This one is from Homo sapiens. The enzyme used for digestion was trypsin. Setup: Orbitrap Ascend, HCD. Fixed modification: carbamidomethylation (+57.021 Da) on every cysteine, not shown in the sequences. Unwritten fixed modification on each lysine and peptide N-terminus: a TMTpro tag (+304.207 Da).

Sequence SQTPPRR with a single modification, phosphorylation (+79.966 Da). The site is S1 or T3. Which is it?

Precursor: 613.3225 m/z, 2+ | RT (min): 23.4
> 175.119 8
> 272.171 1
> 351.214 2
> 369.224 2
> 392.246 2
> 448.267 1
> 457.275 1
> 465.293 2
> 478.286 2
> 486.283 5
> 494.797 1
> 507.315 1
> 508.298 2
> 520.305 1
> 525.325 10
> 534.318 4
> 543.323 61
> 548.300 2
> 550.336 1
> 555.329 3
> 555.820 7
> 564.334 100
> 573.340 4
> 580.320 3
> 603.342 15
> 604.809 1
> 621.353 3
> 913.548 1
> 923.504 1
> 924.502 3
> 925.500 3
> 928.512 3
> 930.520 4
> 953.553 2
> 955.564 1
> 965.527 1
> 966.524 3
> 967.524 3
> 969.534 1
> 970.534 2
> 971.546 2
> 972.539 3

site: T3 | peptide: SQT(ph)PPRR. Localization to T3 is in line with b1 at 392.246 and b2 at 520.305; localization to S1 is not.

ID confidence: fairly high, 95%
Interpreted peaks: [(564.334, "precursor-H3PO4^2+"), (603.342, "b3-H3PO4"), (525.325, "y4"), (175.119, "y1"), (351.214, "int PPR"), (953.553, "b6-H3PO4"), (508.298, "y4-NH3"), (392.246, "b1"), (604.809, "precursor-NH3^2+"), (507.315, "y4-H2O"), (520.305, "b2")]